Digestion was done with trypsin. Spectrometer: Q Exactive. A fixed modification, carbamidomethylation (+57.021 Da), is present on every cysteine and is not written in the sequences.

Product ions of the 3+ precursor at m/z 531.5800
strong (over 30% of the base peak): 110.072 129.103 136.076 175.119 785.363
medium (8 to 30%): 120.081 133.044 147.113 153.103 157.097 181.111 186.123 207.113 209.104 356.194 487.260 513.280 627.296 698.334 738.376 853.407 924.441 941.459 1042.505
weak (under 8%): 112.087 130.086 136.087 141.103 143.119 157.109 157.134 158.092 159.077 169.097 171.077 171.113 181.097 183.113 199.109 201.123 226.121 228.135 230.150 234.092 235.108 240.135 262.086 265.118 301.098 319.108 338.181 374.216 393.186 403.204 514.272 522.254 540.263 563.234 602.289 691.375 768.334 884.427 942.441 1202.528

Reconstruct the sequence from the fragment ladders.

The 3+ precursor ion, m/z 531.5800, has neutral mass 1591.718 Da.

The y-ion series, read from the C-terminus, with a start of 19.018 (water plus a proton):
y1 175.119: +156.101 = R
y3 403.204: +228.085 = a gap that fits M + P, or N + N (order open)
y4 540.263: +137.059 = H
y5 627.296: +87.033 = S
y6 698.334: +71.038 = A
y7 785.363: +87.029 = S
y8 884.427: +99.064 = V
y9 941.459: +57.032 = G
y10 1042.505: +101.046 = T
y11 1202.528: +160.023 = C(+57.02)
Spacing between the final y ion and MH+: 390.20 = residues not identified by this step

With a proton (1.007) as the starting point, the b ladder from the N-terminus reads:
b ion 157.097: +156.090 = a gap that fits R, or G + V (order open)
b ion 228.135: +71.038 = A

Given the precursor mass, the b ion at 228.135 and the y ion at 1202.528 break bonds that are 163.07 apart: Y

From these steps alone: [156.090]AYCTGVSASH[228.085]R.

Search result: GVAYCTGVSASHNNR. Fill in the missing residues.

156.090: GV, 156.090 by calculation
228.085: NN, 228.086 by calculation
Whole peptide: calculated 1591.716 Da, measured 1591.718.

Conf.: 99%
Explained peaks: 110.072 Imm-H; 112.087 Imm-R-NH3; 129.103 a2; 133.044 Imm-C(cam); 136.076 Imm-Y; 143.119 int(VA-CO); 157.097 b2; 157.109 y1-H2O; 158.092 y1-NH3; 159.077 int(TG); 171.113 int(VA); 175.119 y1; 207.113 int(AY-CO); 228.135 b3; 234.092 int(CT-CO); 235.108 int(AY); 262.086 int(CT); 301.098 int(CTG-H2O); 319.108 int(CTG); 393.186 y7^2; 403.204 y3; 522.254 y4-H2O; 540.263 y4; 627.296 y5; 698.334 y6; 768.334 y7-NH3; 785.363 y7; 884.427 y8; 941.459 y9; 1042.505 y10; 1202.528 y11